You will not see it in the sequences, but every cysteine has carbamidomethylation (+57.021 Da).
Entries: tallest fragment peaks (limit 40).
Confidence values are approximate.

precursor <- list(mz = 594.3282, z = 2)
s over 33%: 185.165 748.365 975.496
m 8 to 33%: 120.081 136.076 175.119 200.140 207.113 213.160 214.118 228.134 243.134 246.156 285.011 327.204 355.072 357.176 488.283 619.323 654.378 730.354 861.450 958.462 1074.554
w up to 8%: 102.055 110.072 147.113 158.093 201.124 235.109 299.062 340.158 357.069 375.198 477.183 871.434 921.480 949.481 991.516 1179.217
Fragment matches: 175.119 y1 +R; 246.156 y2 +A; 375.198 y3 +E; 488.283 y4 +L; 619.323 y5 +M; 748.365 y6 +E; 861.450 y7 +I; 975.496 y8 +N; 1074.554 y9 +V; 213.160 b2 +IV; 327.204 b3 +N; 158.093 y1-NH3; 730.354 y6-H2O; 958.462 y8-NH3; 185.165 a2; 200.140 int. NI-CO; 214.118 int. VN; 228.134 int. NI; 243.134 int. IE; 357.176 int. NIE; 102.055 immonium E
Sequence: IVNIEMLEAR, probability 99%
Monoisotopic mass: 1186.6380 Da
Error: +3.2 ppm
Backbone bonds with an ion: 9 of 9
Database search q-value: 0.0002
Source protein: Large ribosomal subunit protein uL15 (rplO, S6A256)
Protein positions: 77-86
Neutral mass: 1186.642 Da
Stretches of unproven order: none

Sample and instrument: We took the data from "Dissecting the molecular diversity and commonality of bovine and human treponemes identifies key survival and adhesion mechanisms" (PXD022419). Experimental condition: organism: Treponema pedis; material: cell pellet. The proteins underwent trypsin digestion. Measured on Q Exactive.